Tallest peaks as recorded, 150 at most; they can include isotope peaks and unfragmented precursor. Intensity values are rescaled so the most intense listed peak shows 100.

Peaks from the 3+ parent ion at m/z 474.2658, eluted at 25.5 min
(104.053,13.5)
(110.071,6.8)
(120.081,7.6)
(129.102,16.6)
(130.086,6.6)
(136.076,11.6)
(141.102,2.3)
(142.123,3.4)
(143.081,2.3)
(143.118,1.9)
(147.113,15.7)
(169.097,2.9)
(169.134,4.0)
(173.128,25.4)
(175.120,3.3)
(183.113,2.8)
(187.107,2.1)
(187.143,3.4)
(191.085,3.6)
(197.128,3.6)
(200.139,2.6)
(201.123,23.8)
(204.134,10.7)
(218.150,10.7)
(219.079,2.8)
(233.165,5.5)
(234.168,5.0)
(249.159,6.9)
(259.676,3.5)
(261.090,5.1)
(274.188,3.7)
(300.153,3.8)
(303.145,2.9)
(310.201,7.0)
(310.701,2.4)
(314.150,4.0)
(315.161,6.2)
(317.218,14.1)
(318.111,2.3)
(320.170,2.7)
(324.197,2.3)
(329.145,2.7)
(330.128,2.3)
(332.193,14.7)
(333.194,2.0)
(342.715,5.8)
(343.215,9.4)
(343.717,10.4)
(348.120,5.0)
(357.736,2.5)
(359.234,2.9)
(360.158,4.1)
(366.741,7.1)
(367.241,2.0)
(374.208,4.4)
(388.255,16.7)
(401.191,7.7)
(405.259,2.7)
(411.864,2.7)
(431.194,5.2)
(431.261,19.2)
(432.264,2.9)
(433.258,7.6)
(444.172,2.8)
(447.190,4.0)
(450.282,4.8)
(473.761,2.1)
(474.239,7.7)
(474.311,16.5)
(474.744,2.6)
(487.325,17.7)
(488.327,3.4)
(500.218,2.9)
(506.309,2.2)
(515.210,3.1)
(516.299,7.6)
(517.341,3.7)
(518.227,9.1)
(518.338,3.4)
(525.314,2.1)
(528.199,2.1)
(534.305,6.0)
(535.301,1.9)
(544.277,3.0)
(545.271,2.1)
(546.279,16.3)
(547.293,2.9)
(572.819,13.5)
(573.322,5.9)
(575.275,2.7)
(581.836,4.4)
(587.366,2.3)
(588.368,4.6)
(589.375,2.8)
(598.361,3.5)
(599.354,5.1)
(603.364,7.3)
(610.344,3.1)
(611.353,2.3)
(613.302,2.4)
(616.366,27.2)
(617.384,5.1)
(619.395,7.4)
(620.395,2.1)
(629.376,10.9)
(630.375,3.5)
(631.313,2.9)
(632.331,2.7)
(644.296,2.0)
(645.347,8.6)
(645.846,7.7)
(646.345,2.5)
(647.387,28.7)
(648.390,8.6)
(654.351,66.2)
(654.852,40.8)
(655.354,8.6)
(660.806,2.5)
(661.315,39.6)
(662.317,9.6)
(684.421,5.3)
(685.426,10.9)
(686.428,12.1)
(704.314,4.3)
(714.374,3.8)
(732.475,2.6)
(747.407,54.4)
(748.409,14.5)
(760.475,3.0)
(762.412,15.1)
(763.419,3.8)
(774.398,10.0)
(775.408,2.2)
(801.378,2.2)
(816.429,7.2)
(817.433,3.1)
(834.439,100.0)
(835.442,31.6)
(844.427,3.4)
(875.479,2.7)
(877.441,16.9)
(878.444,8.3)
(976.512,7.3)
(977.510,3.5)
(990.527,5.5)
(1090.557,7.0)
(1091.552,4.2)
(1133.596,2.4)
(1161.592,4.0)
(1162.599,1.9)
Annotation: y(1) +K = 147.113 | y(2) +A = 218.150 | y(3) +N = 332.193 | y(4) +V = 431.261 | y(6) +DD = 661.315 | y(7) +L = 774.398 | y(10)++ +RLT = 572.819 | y(11)++ +Y = 654.351 | b(3) +IYR = 433.258 | b(5) +LT = 647.387 | b(5)++ = 324.197 | b(6) +L = 760.475 | b(8) +DD = 990.527 | y(1)-H2O = 129.102 | y(1)-NH3 = 130.086 | y(2)-H2O = 200.139 | y(2)-NH3 = 201.123 | y(11)-H2O++ = 645.347 | b(5)-H2O = 629.376 | a(2) = 249.159 | a(3) = 405.259 | a(5) = 619.395 | a(6) = 732.475 | internal-DVN = 329.145 | internal-DDV = 330.128 | internal-DDVN = 444.172 | internal-YRLT = 534.305 | immonium Y = 136.076 | y(3) iso1 = 333.194 | y(4) iso1 = 432.264 | y(10)++ iso1 = 573.322 | a(5) iso1 = 620.395 | b(5)-H2O iso1 = 630.375 | y(11)-H2O++ iso1 = 645.846 | y(11)-H2O++ iso2 = 646.345 | b(5) iso1 = 648.390 | y(11)++ iso1 = 654.852 | y(11)++ iso2 = 655.354 | y(6) iso1 = 662.317 | y(7) iso1 = 775.408
Peptide: IYRLTLDDVNAK
How sure: 99%
Lower-ranked matches: none
Modified residues: none | Molecular formula: C63H105N17O20 | Calculated monoisotopic mass: 1419.7722 Da | Error: +2.4 ppm | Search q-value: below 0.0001 | Neutral mass: 1419.776 Da | Order not fixed by the main ion series: L4-T5

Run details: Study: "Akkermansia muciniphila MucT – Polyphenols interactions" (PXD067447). Taxon: Akkermansia muciniphila ATCC BAA-835. Conditions of this sample: strain: MucT (ATCC BAA-835); material: cells; medium: basal medium; treatment: vehicle control; time: 21 h. The proteins had been digested by trypsin. MS/MS on Orbitrap Exploris 480, fragmentation by HCD.